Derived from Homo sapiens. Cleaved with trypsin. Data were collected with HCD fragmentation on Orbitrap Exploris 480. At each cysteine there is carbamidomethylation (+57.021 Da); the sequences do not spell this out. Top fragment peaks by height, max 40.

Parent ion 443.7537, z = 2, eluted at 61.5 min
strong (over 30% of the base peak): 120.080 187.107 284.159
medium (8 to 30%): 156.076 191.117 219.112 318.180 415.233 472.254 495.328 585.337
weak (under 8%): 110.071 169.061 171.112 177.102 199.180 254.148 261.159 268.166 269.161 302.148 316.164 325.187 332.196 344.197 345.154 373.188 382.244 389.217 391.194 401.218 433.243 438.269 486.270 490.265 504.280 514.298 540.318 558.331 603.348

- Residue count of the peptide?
  Length: 9 residues.

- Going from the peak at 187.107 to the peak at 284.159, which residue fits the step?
  The observed gap, 97.052, agrees with the residue mass of proline (P), 97.053.

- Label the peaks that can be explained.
  187.11 -> y2 +PA, 284.16 -> y3 +P, 219.11 -> b2 +FA, 318.18 -> b3 +V, 389.22 -> b4 +A, 490.27 -> b5 +T, 603.35 -> b6 +L, 472.25 -> b5-H2O, 585.34 -> b6-H2O, 191.12 -> a2, 171.11 -> AV internal, 120.08 -> F immonium

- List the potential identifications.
  FAVATLPPA
P(correct): 0.99